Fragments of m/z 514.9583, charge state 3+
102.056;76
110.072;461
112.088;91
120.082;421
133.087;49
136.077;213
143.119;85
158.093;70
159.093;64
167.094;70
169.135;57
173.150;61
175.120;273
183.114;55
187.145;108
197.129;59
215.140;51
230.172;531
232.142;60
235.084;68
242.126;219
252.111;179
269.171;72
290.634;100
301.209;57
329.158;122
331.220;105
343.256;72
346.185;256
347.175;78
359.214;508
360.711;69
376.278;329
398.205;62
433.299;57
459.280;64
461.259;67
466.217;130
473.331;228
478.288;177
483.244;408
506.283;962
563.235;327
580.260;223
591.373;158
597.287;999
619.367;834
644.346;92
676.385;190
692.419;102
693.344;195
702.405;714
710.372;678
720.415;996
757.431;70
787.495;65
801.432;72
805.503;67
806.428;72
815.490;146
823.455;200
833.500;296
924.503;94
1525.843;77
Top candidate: [TMT6plex]-EFLTLLNHNRG [very high]
Mods: a TMT 6/10/11-plex tag on the N-terminus | Formula: C66[13C]4H112N19[15N]O19 | Precursor mass error: +0.9 ppm | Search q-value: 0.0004 | Protein's organism: Cupriavidus necator | Measured neutral mass: 1541.853 Da | Residues the ladder does not order: R10-G11
Assigned peaks:
mz,ion
102.056,E immonium
110.072,H immonium
112.088,R-NH3 immonium
120.082,F immonium
187.145,internal-LT-CO
197.129,internal-LT-H2O
215.140,internal-LT
230.172,intact tag
232.142,y2
242.126,y4²⁺
252.111,internal-NH
290.634,y5-NH3²⁺
329.158,y3-NH3
331.220,a1
346.185,y3
347.175,y6-NH3²⁺
359.214,b1
466.217,y4-NH3
478.288,a2
483.244,y4
506.283,b2
580.260,y5-NH3
591.373,a3
597.287,y5
619.367,b3
692.419,a4
693.344,y6-NH3
702.405,b4-H2O
710.372,y6
720.415,b4
805.503,a5
806.428,y7-NH3
815.490,b5-H2O
823.455,y7
833.500,b5
924.503,y8

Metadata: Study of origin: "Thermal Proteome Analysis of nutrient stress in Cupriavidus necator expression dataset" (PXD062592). Source organism: Cupriavidus necator H16. Sample details: strain: H16; material: cells. The digesting enzyme was trypsin. Acquisition was done on Q Exactive. Charge deconvolution was applied to those fragments whose charge was readable.